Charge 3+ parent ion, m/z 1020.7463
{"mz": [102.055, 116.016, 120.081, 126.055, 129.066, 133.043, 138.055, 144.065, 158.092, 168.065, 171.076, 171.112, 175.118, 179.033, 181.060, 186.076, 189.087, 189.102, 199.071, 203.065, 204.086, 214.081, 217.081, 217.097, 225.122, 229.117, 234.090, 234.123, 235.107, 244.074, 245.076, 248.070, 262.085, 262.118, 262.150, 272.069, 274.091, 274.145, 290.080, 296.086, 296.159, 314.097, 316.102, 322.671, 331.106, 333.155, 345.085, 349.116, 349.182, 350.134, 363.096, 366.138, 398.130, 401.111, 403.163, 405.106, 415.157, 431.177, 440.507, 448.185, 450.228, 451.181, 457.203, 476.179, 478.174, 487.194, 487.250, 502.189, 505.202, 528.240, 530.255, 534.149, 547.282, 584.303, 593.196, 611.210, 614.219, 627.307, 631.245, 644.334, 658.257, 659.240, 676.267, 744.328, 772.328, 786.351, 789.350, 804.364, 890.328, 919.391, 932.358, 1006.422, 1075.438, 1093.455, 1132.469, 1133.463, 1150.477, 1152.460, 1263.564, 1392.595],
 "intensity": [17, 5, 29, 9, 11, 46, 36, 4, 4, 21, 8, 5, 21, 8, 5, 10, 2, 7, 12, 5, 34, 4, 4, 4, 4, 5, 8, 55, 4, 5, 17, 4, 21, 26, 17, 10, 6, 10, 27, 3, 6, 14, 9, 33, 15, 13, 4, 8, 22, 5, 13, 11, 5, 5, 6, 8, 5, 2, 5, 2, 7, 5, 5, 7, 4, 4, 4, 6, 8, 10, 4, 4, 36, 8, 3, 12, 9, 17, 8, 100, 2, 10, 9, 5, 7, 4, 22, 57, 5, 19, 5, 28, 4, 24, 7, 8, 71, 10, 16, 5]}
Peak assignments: 175.118 (y1) | 262.150 (y2) | 349.182 (y3) | 450.228 (y4) | 547.282 (y5) | 274.145 (y5^2) | 644.334 (y6) | 322.671 (y6^2) | 804.364 (y7) | 919.391 (y8) | 1006.422 (y9) | 1093.455 (y10) | 1150.477 (y11) | 1263.564 (y12) | 1392.595 (y13) | 262.118 (b2) | 333.155 (b3) | 505.202 (b5) | 676.267 (b7) | 789.350 (b8) | 158.092 (y1-17) | 530.255 (y5-17) | 627.307 (y6-17) | 786.351 (y7-18) | 1075.438 (y10-18) | 1132.469 (y11-18) | 487.194 (b5-18) | 658.257 (b7-18) | 659.240 (b7-17) | 772.328 (b8-17) | 932.358 (b9-17) | 234.123 (a2) | 129.066 (int. AG) | 171.076 (int. TS-18) | 171.112 (int. LG) | 189.087 (int. TS) | 203.065 (int. SD) | 217.081 (int. DE-28) | 229.117 (int. DI) | 245.076 (int. DE) | 248.070 (int. C[+57.0215]S) | 262.085 (int. EC[+57.0215]-28) | 272.069 (int. EC[+57.0215]-18) | 290.080 (int. EC[+57.0215]) | 296.159 (int. PPT) | 345.085 (int. C[+57.0215]SD-18) | 363.096 (int. C[+57.0215]SD) | 403.163 (int. C[+57.0215]EL) | 405.106 (int. DEC[+57.0215]) | 431.177 (int. SDID) | 476.179 (int. LC[+57.0215]SD) | 534.149 (int. DEC[+57.0215]E) | 102.055 (E immonium) | 120.081 (F immonium) | 133.043 (C(cam) immonium) | 1133.463 (y11-18 isotope)
Sequence: [+57.0215]-GFAGDGNLC[+57.0215]SDIDEC[+57.0215]ELGSSDC[+57.0215]PPTSSR
Estimated probability: 70%
Observed mass: 3059.217 Da

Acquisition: Species of origin: Rattus norvegicus. Protein cleavage by trypsin.